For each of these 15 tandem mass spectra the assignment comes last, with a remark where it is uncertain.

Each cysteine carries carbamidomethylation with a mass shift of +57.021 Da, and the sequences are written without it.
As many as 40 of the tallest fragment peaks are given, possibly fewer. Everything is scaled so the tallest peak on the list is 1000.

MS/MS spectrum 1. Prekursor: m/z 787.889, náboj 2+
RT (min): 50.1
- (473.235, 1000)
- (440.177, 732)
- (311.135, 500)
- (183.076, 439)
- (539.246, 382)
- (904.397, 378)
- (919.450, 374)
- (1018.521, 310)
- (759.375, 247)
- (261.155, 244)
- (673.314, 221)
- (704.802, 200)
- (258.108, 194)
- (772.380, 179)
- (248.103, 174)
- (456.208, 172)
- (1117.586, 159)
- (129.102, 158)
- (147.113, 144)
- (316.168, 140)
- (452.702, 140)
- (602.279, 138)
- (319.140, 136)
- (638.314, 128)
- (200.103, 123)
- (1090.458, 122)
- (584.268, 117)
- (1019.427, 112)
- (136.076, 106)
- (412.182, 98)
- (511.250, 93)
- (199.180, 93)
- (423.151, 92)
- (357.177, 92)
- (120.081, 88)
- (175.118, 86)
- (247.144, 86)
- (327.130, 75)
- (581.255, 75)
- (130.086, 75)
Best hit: (+42.01)-TGQEVVFVAEPDNK
Confidence in the match: 0.99
Precursor neutral mass: 1573.763 Da
Peak assignments:
* 120.081 = imm. F
* 129.102 = y1-H2O
* 130.086 = y1-NH3
* 147.113 = y1
* 183.076 = b2-H2O
* 247.144 = int(VF)
* 258.108 = int(QE)
* 261.155 = y2
* 311.135 = b3-H2O
* 327.130 = int(PDN)
* 357.177 = int(QEV)
* 440.177 = b4-H2O
* 456.208 = y4-NH3
* 473.235 = y4
* 539.246 = b5-H2O
* 584.268 = y5-H2O
* 602.279 = y5
* 638.314 = b6-H2O
* 673.314 = y6
* 772.380 = y7
* 919.450 = y8
* 1018.521 = y9
* 1117.586 = y10

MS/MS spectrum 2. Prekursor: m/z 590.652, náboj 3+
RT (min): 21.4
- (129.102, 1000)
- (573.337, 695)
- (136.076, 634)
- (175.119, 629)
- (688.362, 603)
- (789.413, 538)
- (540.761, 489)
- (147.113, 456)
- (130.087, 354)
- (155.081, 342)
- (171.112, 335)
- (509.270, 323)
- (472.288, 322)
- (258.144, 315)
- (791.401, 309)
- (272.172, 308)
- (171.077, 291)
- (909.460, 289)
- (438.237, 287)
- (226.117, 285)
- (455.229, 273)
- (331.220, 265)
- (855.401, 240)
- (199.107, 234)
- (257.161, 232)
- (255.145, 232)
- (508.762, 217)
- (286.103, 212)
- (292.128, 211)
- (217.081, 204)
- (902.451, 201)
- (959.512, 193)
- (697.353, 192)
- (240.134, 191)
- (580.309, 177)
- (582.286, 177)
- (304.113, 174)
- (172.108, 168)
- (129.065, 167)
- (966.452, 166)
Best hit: (+43.01)-KGEKDIPGLTDTTVPR
Confidence in the match: 0.99
Precursor neutral mass: 1768.934 Da
Peak assignments:
* 171.077 = b3-NH3++
* 172.108 = b1
* 175.119 = y1
* 255.145 = y2-NH3
* 272.172 = y2
* 472.288 = y4
* 573.337 = y5
* 688.362 = y6
* 697.353 = b6-NH3
* 789.413 = y7
* 959.512 = y9

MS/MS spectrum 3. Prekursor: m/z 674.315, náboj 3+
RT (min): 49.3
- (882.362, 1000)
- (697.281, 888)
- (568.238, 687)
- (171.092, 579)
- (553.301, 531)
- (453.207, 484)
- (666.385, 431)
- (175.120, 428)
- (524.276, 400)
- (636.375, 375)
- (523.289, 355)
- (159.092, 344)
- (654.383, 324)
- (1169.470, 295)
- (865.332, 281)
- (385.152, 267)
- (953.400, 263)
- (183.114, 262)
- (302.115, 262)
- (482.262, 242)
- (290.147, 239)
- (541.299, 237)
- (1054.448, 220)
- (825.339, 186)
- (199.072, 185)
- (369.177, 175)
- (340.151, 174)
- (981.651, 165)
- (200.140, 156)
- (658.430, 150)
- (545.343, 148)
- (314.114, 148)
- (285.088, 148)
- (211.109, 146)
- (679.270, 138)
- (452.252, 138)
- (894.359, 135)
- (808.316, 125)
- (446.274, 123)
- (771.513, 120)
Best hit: QYLLGLYDTAGQEDYDR isolated at M+1
Confidence in the match: 0.90
Precursor neutral mass: 2019.923 Da (M+1 peak)
Peak assignments:
* 175.120 = y1
* 290.147 = y2
* 453.207 = y3
* 568.238 = y4
* 679.270 = y5-H2O
* 697.281 = y5
* 808.316 = y6-NH3
* 825.339 = y6
* 865.332 = y7-NH3
* 882.362 = y7
* 953.400 = y8
* 1054.448 = y9
* 1169.470 = y10

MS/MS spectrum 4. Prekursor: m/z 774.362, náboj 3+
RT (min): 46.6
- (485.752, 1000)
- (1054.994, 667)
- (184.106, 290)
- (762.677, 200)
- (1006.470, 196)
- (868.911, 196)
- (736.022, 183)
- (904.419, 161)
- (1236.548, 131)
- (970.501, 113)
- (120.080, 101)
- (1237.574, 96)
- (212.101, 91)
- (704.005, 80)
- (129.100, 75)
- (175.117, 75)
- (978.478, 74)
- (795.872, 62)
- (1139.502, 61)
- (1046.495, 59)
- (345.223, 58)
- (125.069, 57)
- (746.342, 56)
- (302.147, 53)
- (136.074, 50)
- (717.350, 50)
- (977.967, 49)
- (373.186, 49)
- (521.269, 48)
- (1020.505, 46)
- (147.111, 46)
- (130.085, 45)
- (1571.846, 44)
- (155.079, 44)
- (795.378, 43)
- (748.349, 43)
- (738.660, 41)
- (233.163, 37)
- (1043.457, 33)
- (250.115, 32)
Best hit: NPPGFAFVEFEDPRDAADAVR isolated at M+1
Confidence in the match: 0.70
Could also be: N(+0.98)PPGFAFVEFEDPRDAADAVR 0.20
Either deamidation, or the instrument picked a heavier isotope.
Precursor neutral mass: 2320.064 Da (M+1 peak)
Peak assignments (first sequence):
* 120.080 = imm. F
* 155.079 = int(PG)
* 175.117 = y1
* 184.106 = a2
* 212.101 = b2
* 302.147 = int(PGF)
* 345.223 = y3
* 373.186 = int(PGFA)
* 485.752 = y9++
* 717.350 = y7
* 736.022 = y20+++
* 795.378 = y14++
* 868.911 = y15++
* 904.419 = y16++
* 970.501 = y9
* 977.967 = y17++
* 978.478 = y17++ isotope
* 1006.470 = y18++
* 1046.495 = y19-NH3++
* 1054.994 = y19++

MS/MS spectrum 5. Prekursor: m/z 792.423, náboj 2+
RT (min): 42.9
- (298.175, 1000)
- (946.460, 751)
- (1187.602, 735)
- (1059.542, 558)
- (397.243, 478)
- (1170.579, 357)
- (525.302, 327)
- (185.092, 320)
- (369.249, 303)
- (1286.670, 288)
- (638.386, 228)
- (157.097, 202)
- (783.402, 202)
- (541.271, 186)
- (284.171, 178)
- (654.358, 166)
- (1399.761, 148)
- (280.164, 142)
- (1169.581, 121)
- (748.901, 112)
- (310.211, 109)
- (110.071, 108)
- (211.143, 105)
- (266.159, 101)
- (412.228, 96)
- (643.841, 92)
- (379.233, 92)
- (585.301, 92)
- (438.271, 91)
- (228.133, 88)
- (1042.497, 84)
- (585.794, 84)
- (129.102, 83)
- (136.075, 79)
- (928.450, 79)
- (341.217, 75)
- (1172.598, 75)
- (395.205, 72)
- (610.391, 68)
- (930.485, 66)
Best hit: SPLVQIYEIEQHK
Confidence in the match: 0.99
Precursor neutral mass: 1582.831 Da
Peak assignments:
* 110.071 = imm. H
* 129.102 = y1-H2O
* 136.075 = imm. Y
* 157.097 = a2
* 185.092 = b2
* 211.143 = int(PL)
* 228.133 = int(VQ)
* 266.159 = y2-H2O
* 280.164 = b3-H2O
* 284.171 = y2
* 298.175 = b3
* 310.211 = int(PLV)
* 341.217 = int(LVQ)
* 369.249 = a4
* 379.233 = b4-H2O
* 395.205 = y3-NH3
* 397.243 = b4
* 412.228 = y3
* 438.271 = int(PLVQ)
* 525.302 = b5
* 541.271 = y4
* 585.301 = y9-H2O++
* 585.794 = y9-NH3++
* 610.391 = a6
* 638.386 = b6
* 643.841 = y10++
* 654.358 = y5
* 748.901 = y12++
* 783.402 = y6
* 928.450 = y7-H2O
* 930.485 = b8
* 946.460 = y7
* 1059.542 = y8
* 1169.581 = y9-H2O
* 1170.579 = y9-NH3
* 1187.602 = y9
* 1286.670 = y10
* 1399.761 = y11

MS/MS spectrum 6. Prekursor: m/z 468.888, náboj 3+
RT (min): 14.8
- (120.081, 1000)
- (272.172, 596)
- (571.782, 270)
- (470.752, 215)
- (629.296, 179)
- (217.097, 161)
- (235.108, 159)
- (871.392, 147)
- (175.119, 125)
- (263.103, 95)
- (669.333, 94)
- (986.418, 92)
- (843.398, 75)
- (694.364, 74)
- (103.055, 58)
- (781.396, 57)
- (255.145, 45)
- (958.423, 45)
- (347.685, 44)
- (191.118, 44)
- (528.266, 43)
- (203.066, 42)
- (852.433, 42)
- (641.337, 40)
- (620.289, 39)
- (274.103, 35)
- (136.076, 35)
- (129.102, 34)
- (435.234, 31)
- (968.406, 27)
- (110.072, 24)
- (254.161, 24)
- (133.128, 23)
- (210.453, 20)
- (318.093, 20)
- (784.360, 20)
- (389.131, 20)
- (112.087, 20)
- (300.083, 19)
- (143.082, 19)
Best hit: FDSDAASPRGEPR
Confidence in the match: 0.99
Precursor neutral mass: 1403.642 Da
Peak assignments:
* 112.087 = imm. R-NH3
* 120.081 = imm. F
* 143.082 = int(AA)
* 175.119 = y1
* 203.066 = int(DS)
* 235.108 = a2
* 254.161 = y2-H2O
* 255.145 = y2-NH3
* 263.103 = b2
* 272.172 = y2
* 274.103 = int(SDA)
* 300.083 = int(DSD-H2O)
* 318.093 = int(DSD)
* 347.685 = y6-NH3++
* 389.131 = int(DSDA)
* 435.234 = y8++
* 470.752 = y9++
* 528.266 = y10++
* 571.782 = y11++
* 620.289 = y12-H2O++
* 629.296 = y12++
* 694.364 = y6-NH3
* 781.396 = y7-NH3
* 852.433 = y8-NH3

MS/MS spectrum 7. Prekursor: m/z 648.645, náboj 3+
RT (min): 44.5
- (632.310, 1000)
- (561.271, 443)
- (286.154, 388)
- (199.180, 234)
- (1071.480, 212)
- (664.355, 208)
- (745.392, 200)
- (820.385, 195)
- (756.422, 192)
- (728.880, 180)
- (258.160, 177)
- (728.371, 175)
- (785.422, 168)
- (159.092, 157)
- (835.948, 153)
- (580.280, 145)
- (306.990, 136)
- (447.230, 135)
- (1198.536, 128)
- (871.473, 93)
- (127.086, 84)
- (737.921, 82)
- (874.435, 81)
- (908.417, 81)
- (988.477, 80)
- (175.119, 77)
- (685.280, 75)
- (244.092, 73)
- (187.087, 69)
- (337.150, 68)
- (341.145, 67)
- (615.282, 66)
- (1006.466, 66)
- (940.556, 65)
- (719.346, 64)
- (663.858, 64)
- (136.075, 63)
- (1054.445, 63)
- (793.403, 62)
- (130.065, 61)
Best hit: VWLDPNETNEIANANSR isolated at M+1
Confidence in the match: 0.90
Precursor neutral mass: 1942.913 Da (M+1 peak)
Peak assignments:
* 159.092 = imm. W
* 175.119 = y1
* 244.092 = int(NE)
* 258.160 = a2
* 286.154 = b2
* 341.145 = int(PNE)
* 447.230 = y4
* 561.271 = y5
* 615.282 = y6-NH3
* 632.310 = y6
* 685.280 = int(PNETNE)
* 728.371 = y7-NH3
* 745.392 = y7
* 820.385 = y15-H2O++
* 874.435 = y8
* 988.477 = y9
* 1198.536 = b10

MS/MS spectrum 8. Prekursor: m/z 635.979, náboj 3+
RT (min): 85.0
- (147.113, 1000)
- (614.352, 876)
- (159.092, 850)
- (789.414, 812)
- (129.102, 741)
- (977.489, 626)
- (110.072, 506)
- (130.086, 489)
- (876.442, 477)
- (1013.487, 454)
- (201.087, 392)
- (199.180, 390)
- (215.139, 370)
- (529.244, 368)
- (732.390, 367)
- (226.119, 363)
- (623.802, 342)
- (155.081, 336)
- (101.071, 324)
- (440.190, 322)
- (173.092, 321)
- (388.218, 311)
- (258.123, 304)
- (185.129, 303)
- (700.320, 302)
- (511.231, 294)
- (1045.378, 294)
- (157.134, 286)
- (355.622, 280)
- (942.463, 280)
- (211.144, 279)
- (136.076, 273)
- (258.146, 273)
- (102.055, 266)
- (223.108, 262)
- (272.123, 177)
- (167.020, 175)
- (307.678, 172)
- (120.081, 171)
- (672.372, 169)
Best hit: EAAWAITN(+0.98)ATSGGSAEQIK
Confidence in the match: 0.85
Could also be: EAAWAITNATSGGSAEQIK isolated at M+1 0.05
Either deamidation, or the instrument picked a heavier isotope.
Precursor neutral mass: 1904.915 Da
Peak assignments (first sequence):
* 101.071 = imm. Q
* 102.055 = a1
* 129.102 = y1-H2O
* 130.086 = y1-NH3
* 147.113 = y1
* 157.134 = int(AI-CO)
* 159.092 = imm. W
* 173.092 = a2
* 185.129 = int(AI)
* 201.087 = b2
* 215.139 = int(IT)
* 258.123 = int(AW)
* 272.123 = b3
* 440.190 = b4-H2O
* 511.231 = b5-H2O
* 529.244 = b5
* 623.802 = y13-H2O++
* 732.390 = y7
* 789.414 = y8
* 876.442 = y9
* 977.489 = y10

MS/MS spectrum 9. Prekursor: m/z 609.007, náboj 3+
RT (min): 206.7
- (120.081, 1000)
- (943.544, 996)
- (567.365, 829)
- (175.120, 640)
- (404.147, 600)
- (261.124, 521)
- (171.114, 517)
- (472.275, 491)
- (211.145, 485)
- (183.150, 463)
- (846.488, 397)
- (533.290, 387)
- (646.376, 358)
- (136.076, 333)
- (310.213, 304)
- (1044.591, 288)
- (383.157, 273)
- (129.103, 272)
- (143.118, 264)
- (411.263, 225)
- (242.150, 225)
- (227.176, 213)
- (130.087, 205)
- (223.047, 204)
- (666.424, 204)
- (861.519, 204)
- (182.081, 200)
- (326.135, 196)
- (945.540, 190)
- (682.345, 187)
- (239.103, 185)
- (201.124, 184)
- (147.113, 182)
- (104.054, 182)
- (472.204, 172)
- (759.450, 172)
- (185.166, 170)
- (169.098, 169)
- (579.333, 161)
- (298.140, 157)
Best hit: EDVGAPLVTPSLLQMVR
Confidence in the match: 0.99
Precursor neutral mass: 1823.999 Da
Peak assignments:
* 104.054 = imm. M
* 175.120 = y1
* 310.213 = int(PLV)
* 326.135 = b3-H2O
* 383.157 = b4-H2O
* 411.263 = int(PLVT)
* 472.204 = b5
* 472.275 = y8++
* 533.290 = y4
* 646.376 = y5
* 682.345 = b7
* 759.450 = y6
* 846.488 = y7
* 943.544 = y8
* 1044.591 = y9

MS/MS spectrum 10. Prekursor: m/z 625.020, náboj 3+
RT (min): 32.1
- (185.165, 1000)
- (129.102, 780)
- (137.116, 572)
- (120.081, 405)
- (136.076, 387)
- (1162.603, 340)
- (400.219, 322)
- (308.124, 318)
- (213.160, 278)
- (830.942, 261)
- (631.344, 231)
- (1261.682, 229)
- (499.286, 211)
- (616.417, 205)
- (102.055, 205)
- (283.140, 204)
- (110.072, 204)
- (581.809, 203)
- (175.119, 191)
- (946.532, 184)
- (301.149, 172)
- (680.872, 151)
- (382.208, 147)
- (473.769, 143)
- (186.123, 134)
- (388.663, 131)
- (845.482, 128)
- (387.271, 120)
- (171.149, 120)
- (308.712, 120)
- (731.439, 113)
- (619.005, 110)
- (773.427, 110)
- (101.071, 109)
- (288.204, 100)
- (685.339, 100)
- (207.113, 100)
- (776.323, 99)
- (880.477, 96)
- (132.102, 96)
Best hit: IVDGKVVSETNDTKVLR
Confidence in the match: 0.99
Precursor neutral mass: 1872.038 Da
Peak assignments:
* 102.055 = imm. E
* 175.119 = y1
* 185.165 = a2
* 186.123 = int(GK)
* 213.160 = b2
* 288.204 = y2
* 301.149 = int(DGK)
* 308.712 = y5++
* 387.271 = y3
* 400.219 = int(VDGK)
* 473.769 = y8++
* 581.809 = y10++
* 616.417 = y5
* 619.005 = parent-H2O+++
* 631.344 = y11++
* 680.872 = y12++
* 731.439 = y6
* 773.427 = y14++
* 830.942 = y15++
* 845.482 = y7
* 880.477 = y16++
* 946.532 = y8
* 1162.603 = y10
* 1261.682 = y11

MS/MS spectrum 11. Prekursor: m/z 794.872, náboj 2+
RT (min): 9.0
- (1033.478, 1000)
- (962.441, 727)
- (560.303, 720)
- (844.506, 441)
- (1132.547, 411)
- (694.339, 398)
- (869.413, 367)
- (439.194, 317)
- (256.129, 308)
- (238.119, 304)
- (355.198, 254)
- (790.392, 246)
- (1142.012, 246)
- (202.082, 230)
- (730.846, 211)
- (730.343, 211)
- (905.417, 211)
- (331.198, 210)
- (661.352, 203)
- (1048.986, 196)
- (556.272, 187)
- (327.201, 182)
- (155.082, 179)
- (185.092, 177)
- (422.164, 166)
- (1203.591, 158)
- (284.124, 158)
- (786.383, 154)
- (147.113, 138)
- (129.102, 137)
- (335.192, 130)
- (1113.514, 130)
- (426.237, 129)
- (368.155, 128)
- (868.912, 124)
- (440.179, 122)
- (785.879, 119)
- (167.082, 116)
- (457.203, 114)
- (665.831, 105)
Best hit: SNPSAVAGN(+0.98)ETPGASTK
Confidence in the match: 0.90
Precursor neutral mass: 1587.729 Da
Peak assignments:
* 129.102 = y1-H2O
* 147.113 = y1
* 155.082 = int(PG)
* 167.082 = int(PS-H2O)
* 185.092 = int(PS)
* 202.082 = b2
* 238.119 = int(PSA-H2O)
* 256.129 = int(PSA)
* 335.192 = y3
* 355.198 = int(PSAV)
* 368.155 = b4-H2O
* 426.237 = int(PSAVA)
* 439.194 = b5-H2O
* 440.179 = b5-NH3
* 457.203 = b5
* 556.272 = b6
* 560.303 = y6
* 661.352 = y7
* 694.339 = y15++
* 790.392 = y8
* 905.417 = y9
* 962.441 = y10
* 1033.478 = y11
* 1132.547 = y12
* 1203.591 = y13

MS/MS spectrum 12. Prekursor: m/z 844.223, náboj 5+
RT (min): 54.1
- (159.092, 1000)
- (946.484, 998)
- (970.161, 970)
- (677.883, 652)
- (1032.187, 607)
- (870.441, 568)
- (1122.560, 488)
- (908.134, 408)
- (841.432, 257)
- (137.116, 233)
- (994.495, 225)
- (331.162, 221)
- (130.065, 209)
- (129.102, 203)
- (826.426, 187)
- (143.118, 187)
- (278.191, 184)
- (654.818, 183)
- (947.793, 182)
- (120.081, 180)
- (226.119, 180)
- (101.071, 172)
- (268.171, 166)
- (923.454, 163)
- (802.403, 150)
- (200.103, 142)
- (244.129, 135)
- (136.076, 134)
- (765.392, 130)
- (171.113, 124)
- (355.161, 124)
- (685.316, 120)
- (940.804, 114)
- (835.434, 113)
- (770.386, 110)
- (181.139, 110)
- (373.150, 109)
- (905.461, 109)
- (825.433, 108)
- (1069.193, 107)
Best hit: AVTLHDQGTAQWADLSSQFYLREEDIGKNRAEVSQPR isolated at M+1
Confidence in the match: 0.85
Could also be: something unlisted 0.15
Precursor neutral mass: 4216.079 Da (M+1 peak)
Peak assignments:
* 101.071 = imm. Q
* 120.081 = imm. F
* 136.076 = imm. Y
* 143.118 = a2
* 159.092 = imm. W
* 171.113 = b2
* 200.103 = int(AQ)
* 226.119 = int(QP)
* 373.150 = int(WAD)
* 654.818 = b12++
* 677.883 = y12++
* 765.392 = b7
* 841.432 = y21+++
* 870.441 = y22+++
* 905.461 = b9-H2O
* 908.134 = y23+++
* 923.454 = b9
* 946.484 = y24+++
* 970.161 = y25+++
* 994.495 = b10
* 1032.187 = y26+++
* 1122.560 = b11

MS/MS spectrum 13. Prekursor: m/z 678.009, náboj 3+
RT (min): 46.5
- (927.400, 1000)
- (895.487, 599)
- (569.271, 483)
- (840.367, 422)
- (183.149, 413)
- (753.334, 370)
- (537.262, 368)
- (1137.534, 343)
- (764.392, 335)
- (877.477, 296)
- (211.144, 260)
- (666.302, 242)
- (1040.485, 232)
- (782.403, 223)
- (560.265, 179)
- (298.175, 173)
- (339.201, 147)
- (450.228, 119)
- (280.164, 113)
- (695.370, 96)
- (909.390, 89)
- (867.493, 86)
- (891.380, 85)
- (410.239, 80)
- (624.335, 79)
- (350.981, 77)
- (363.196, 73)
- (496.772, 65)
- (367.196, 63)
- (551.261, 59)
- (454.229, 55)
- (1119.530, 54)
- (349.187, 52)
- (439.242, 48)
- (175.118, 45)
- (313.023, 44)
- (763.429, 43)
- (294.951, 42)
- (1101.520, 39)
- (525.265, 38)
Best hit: APLQN(+0.98)GLSIPLSSSESSSTR
Confidence in the match: 0.98
Precursor neutral mass: 2031.005 Da
Peak assignments:
* 175.118 = y1
* 183.149 = int(PL-CO)
* 211.144 = int(PL)
* 280.164 = int(SIP-H2O)
* 298.175 = int(SIP)
* 339.201 = int(PLQ)
* 363.196 = y3
* 410.239 = b4
* 450.228 = y4
* 454.229 = int(PLQN(+0.98))
* 525.265 = b5
* 537.262 = y5
* 560.265 = y11-H2O++
* 569.271 = y11++
* 624.335 = int(PLQN(+0.98)GL)
* 666.302 = y6
* 695.370 = b7
* 753.334 = y7
* 764.392 = b8-H2O
* 782.403 = b8
* 840.367 = y8
* 867.493 = a9
* 877.477 = b9-H2O
* 895.487 = b9
* 909.390 = y9-H2O
* 927.400 = y9
* 1040.485 = y10
* 1119.530 = y11-H2O
* 1137.534 = y11

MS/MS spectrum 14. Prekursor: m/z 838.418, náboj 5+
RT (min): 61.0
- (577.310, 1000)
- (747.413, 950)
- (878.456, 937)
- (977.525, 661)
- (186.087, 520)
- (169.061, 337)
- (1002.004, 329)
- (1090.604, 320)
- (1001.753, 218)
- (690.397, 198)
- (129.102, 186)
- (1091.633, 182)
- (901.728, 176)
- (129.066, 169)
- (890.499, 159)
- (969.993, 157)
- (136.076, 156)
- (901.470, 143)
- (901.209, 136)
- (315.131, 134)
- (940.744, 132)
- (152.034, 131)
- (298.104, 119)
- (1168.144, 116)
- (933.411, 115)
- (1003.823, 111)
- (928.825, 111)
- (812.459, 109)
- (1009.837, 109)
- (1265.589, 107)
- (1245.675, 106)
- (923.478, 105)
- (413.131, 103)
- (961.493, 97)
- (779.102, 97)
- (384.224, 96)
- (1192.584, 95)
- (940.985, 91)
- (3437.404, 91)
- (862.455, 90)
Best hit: GQEDASPDRFSNTDYAVGYMLRLGAPASKLVMGIPTFGR
Confidence in the match: 0.60
Could also be: something unlisted 0.40
Precursor neutral mass: 4187.054 Da
Peak assignments:
* 129.066 = int(GA)
* 136.076 = imm. Y
* 169.061 = b2-NH3
* 186.087 = b2
* 298.104 = b3-NH3
* 315.131 = b3
* 384.224 = int(PASK)
* 413.131 = b4-NH3
* 577.310 = y5
* 690.397 = y6
* 747.413 = y7
* 779.102 = y22+++
* 878.456 = y8
* 977.525 = y9
* 1090.604 = y10
* 1168.144 = y22++

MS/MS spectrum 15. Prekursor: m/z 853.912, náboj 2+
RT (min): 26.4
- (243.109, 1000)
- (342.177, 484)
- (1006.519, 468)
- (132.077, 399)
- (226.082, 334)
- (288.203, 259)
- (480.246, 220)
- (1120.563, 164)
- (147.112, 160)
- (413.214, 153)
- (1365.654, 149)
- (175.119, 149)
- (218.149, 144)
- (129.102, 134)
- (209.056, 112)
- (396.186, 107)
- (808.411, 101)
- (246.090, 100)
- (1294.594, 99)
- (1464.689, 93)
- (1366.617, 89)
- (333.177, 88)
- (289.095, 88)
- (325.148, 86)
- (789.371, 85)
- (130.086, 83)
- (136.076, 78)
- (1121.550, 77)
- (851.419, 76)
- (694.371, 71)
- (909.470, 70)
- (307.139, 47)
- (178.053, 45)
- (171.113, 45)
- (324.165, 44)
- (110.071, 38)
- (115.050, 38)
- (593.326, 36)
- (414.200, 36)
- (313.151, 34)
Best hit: (+43.01)-NQVAMNPTNTIFDAK
Confidence in the match: 0.99
Precursor neutral mass: 1705.809 Da
Peak assignments:
* 129.102 = y1-H2O
* 130.086 = y1-NH3
* 147.112 = y1
* 218.149 = y2
* 313.151 = int(NPT)
* 333.177 = y3
* 414.200 = int(PTNT)
* 480.246 = y4
* 593.326 = y5
* 694.371 = y6
* 808.411 = y7
* 909.470 = y8
* 1006.519 = y9
* 1120.563 = y10

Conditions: The biological source of the sample is Homo sapiens. Proteolysis was carried out with trypsin. The fragments were produced by HCD.